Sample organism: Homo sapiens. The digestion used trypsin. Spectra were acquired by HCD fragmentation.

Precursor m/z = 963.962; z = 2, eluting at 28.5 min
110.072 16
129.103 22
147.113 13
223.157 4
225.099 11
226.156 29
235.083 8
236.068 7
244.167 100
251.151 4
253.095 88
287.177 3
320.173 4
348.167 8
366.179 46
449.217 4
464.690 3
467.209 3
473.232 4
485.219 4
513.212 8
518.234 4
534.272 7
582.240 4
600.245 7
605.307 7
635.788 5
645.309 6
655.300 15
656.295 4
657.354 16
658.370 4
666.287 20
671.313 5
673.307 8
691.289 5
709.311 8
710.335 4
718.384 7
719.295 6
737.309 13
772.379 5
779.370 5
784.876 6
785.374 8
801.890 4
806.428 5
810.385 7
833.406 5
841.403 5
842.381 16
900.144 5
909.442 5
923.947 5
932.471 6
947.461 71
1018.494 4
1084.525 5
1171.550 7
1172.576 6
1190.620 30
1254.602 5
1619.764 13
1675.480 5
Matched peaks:
m/z 147.113: y1
m/z 244.167: y2
m/z 473.232: y4
m/z 657.354: y6
m/z 772.379: y7
m/z 909.442: y8
m/z 1190.620: y11
m/z 253.095: b2
m/z 366.179: b3
m/z 513.212: b4
m/z 600.245: b5
m/z 737.309: b6
m/z 1018.494: b9
m/z 635.788: b11²⁺
m/z 671.313: b12²⁺
m/z 784.876: b14²⁺
m/z 842.381: b15²⁺
m/z 129.103: y1-H2O
m/z 226.156: y2-H2O
m/z 235.083: b2-H2O
m/z 348.167: b3-H2O
m/z 449.217: b4-CH4SO
m/z 582.240: b5-H2O
m/z 673.307: b6-CH4SO
m/z 719.295: b6-H2O
m/z 841.403: b8-CH4SO
m/z 1619.764: b15-CH4SO
m/z 225.099: a2
m/z 485.219: a4
m/z 709.311: a6
m/z 223.157: internal HI-CO
m/z 251.151: internal HI
m/z 534.272: internal PALHD
m/z 605.307: internal PALHDA
m/z 110.072: imm(H)
m/z 785.374: b14²⁺+i
Matches:
- DHIM(ox)SHPALHDALNDPK, probability 99%
Formula: C82H127N25O27S | Theoretical neutral mass: 1925.9054 Da | Order taken from the database: D1-H2, P7-L9